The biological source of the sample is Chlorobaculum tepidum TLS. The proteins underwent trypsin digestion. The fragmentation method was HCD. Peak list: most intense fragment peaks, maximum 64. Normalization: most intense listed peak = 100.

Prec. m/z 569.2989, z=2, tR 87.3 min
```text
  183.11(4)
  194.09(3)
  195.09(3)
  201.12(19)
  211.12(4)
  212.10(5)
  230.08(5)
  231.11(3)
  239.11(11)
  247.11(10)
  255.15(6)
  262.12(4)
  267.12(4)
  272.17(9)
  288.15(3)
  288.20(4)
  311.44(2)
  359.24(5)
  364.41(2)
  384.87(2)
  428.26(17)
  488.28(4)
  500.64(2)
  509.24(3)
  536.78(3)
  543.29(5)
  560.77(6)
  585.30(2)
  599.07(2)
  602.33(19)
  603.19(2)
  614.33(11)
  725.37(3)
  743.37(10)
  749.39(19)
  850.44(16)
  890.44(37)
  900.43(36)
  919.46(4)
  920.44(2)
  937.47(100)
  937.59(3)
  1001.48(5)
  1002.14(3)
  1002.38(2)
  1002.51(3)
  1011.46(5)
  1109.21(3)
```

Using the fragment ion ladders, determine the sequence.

Precursor neutral mass is 1136.583 Da (m/z 569.2989, charge state 2+).

y ladder from the C-terminus, baseline water + proton = 19.018:
y2 288.20: +269.18 = possibly L/I + R
y3 359.24: +71.04 = A
y4 488.28: +129.04 = E
y5 602.33: +114.05 = N
y6 749.39: +147.06 = F
y7 850.44: +101.05 = T
y8 937.47: +87.03 = S
Going from the last y ion to the whole peptide (MH+): 200.12 = possibly L/I + S, or T + V

Reading the b ions from the N-terminus, with a proton (1.007) as the start:
b2 201.12: +200.11 = possibly L/I + S, or T + V
b3 288.15: +87.03 = S

So far the sequence reads [gap 200.11]STFNEA[gap 269.18], with masses in place of the unread parts.

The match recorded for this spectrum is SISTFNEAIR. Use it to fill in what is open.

200.11 Da is SI, whose residues add up to 200.116.
269.18 Da is IR, whose residues add up to 269.185.
Whole peptide: calculated 1136.583 Da, measured 1136.583.

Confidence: confident
Fragment ions: y_8 937.47 | b_2 201.12 | y_5 602.33 | y_6 749.39 | y_7 850.44 | y_3 359.24 | y_4 488.28 | y_2 288.20 | b_2-18 183.11 | internal FN 262.12 | y_8-18 919.46 | b_3 288.15 | y_5-17 585.30 | y_8-17 920.44
Probably co-isolated: VM(ox)FEADGVPR/2 at m/z 568.77, with b_2 247.11 | y_2 272.17 | y_4 428.26 | y_5 543.29 | y_6 614.33 | y_7 743.37 | y_8 890.44